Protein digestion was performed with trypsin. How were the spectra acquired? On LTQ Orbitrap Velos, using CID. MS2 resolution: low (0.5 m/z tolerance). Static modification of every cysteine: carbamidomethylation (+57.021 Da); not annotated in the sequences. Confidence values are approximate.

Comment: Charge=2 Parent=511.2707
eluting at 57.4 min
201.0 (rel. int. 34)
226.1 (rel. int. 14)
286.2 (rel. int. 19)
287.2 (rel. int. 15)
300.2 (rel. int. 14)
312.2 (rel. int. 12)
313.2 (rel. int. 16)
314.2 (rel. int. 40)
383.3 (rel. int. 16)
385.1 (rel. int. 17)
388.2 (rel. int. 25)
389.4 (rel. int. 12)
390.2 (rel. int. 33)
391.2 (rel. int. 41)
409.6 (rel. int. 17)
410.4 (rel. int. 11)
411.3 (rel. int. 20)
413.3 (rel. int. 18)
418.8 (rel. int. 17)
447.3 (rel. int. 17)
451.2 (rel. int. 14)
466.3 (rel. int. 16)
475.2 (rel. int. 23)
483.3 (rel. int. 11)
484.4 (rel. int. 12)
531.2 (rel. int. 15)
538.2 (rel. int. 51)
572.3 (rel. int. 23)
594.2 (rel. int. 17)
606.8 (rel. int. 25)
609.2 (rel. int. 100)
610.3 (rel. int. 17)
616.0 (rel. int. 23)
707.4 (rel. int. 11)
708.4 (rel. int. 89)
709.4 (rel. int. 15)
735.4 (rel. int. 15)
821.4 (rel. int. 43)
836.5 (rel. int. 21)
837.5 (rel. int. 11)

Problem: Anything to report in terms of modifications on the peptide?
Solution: No, none to report.

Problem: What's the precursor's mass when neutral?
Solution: The calculation (m/z − 1.00728) × 2 returns 1020.527 Da.

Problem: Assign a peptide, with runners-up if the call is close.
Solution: AIEAVFTDR - secure, 99%

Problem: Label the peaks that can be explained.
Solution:
| m/z | ion |
|---|---|
| 286.2 | a3 |
| 314.2 | b3 |
| 385.1 | b4 |
| 391.2 | y3 |
| 466.3 | b5-H2O |
| 484.4 | b5 |
| 538.2 | y4 |
| 708.4 | y6 |
| 709.4 | y6 isotope |

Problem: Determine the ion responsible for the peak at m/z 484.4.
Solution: The m/z 484.4 peak is b5, meaning the first 5 residues (AIEAV), charge 1+.

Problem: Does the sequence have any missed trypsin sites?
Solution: Missed cleavages: none.

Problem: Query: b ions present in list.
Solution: b3, b4 and b5.

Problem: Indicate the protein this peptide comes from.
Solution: Syntaxin of plants 61 (SYP61, A0A1P8APJ2), residues 2 to 10.